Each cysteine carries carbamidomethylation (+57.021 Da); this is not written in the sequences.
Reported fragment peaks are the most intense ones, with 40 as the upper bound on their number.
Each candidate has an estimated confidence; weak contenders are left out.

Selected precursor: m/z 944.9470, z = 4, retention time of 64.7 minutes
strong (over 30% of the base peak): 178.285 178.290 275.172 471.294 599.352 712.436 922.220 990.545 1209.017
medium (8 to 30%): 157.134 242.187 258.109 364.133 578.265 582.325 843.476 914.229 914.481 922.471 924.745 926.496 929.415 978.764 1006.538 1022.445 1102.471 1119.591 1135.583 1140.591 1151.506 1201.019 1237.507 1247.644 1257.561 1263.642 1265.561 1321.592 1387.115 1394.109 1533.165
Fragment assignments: 275.172 y3 +GAK; 471.294 y5 +PV; 599.352 y6 +Q; 712.436 y7 +I; 843.476 y8 +M; 990.545 y9 +F; 1119.591 y10 +E; 1247.644 y11 +Q; 578.265 b5; 1151.506 b21^2; 1209.017 b22^2 +D; 1265.561 b23^2 +I; 1394.109 b25^2 +QE; 1533.165 b27^2 +FM; 582.325 y6-NH3; 364.133 b3-H2O; 258.109 int. QE
Peptide matches:
  YSMPVPM[+15.9949]MNIIN[+0.9840]GGEHADNNVDIQEFMIQPVGAK	toss-up
  YSMPVPM[+15.9949]MN[+0.9840]IINGGEHADNNVDIQEFMIQPVGAK	long shot
  YSMPVPM[+15.9949]MNIINGGEHADN[+0.9840]NVDIQEFMIQPVGAK	long shot
  YSMPVPMM[+15.9949]NIINGGEHADNN[+0.9840]VDIQEFMIQPVGAK	long shot
Precursor neutral mass: 3775.759 Da

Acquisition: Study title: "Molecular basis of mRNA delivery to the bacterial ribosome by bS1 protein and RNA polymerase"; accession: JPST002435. The sample under study is from Escherichia coli. The sample: fraction: peptide SEC fraction 5. The protease used was trypsin. Instrument and fragmentation method: Orbitrap Fusion Lumos, HCD.